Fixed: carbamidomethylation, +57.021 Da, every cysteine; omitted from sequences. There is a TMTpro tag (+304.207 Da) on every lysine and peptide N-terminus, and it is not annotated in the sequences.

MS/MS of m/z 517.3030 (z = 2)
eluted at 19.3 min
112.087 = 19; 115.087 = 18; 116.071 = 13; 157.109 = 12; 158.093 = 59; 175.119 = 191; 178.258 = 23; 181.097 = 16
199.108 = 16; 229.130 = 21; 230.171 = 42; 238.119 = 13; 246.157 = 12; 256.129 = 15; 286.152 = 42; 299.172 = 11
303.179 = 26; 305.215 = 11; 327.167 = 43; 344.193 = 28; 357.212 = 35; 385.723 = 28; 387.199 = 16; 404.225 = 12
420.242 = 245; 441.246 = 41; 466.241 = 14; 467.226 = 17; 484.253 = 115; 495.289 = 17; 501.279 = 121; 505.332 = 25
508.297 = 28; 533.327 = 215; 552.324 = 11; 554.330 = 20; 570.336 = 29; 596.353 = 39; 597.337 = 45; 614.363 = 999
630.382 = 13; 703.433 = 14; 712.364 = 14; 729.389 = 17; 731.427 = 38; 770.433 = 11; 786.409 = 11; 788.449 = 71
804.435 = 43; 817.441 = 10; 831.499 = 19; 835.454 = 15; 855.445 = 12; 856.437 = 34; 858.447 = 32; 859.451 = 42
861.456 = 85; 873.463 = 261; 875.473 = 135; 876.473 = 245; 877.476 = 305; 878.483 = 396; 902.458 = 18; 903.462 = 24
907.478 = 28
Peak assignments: y1 +R 175.119, y2 +A 246.157, y3 +G 303.179, y4 +T 404.225, y5 +P 501.279, y6 +L 614.363, b1 +D 420.242, b2 +L 533.327, b3 +P 630.382, b4 +T 731.427, b5 +G 788.449, y1-H2O 157.109, y1-NH3 158.093, y2-NH3 229.130, y3-NH3 286.152, y4-NH3 387.199, y5-NH3 484.253, y6-H2O 596.353, y6-NH3 597.337, y6-NH3²⁺ 299.172, b5-H2O 770.433, a2 505.332, a4 703.433, parent-H2O²⁺ 508.297, internal-PT-H2O 181.097, internal-PT 199.108, internal-PTG-H2O 238.119, internal-PTG 256.129, internal-PTGA 327.167, Imm-R-NH3 112.087, intact tag 305.215
Best hit: DLPTGAR (prob. 99%)
Molecular formula: C38[13C]7H77N11[15N]2O14
Monoisotopic mass: 1032.5888 Da
Cleavages seen: 6 of 6
Stretches of unproven order: none

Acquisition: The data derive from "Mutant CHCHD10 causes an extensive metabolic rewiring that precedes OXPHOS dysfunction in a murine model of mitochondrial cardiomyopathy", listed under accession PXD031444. Sample: Mus musculus. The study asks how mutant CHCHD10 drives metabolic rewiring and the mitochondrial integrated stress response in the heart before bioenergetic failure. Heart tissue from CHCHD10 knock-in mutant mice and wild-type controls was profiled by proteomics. The sample: material: heart. Proteins were subjected to digestion with trypsin. Peptides were fragmented with HCD and the spectra were recorded on Orbitrap Fusion Lumos.